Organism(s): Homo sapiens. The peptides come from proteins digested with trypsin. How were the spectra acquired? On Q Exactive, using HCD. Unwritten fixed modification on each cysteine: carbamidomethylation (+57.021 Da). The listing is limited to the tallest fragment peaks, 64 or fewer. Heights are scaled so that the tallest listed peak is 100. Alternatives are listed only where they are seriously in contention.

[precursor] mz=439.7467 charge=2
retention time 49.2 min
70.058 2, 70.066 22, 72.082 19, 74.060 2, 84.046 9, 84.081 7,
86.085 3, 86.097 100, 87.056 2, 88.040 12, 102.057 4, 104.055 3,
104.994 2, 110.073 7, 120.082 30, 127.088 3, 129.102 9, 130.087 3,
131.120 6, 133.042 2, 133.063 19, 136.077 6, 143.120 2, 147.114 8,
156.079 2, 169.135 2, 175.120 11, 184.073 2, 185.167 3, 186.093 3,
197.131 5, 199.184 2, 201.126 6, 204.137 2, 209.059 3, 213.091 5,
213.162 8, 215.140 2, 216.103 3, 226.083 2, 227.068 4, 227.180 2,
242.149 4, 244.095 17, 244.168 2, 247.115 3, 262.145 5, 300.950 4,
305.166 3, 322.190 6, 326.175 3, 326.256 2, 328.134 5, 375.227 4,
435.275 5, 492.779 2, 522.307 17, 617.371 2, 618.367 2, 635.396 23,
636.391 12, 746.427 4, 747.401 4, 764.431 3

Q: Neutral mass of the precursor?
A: Neutral mass = 2 × (m/z − 1.00728) = 877.479 Da.

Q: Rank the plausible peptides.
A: NEISFIR
Probability: 0.95
Other candidates: none in contention

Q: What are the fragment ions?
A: [(86.097, "imm(L/I)"), (120.082, "imm(F)"), (635.396, "y5"), (244.095, "b2"), (522.307, "y4"), (175.120, "y1"), (84.046, "imm(E-H2O)"), (201.126, "int(IS)"), (435.275, "y3"), (227.068, "b2-NH3"), (102.057, "imm(E)"), (747.401, "y6-NH3"), (746.427, "y6-H2O"), (216.103, "a2"), (764.431, "y6"), (226.083, "b2-H2O"), (87.056, "a1"), (618.367, "y5-NH3"), (617.371, "y5-H2O")]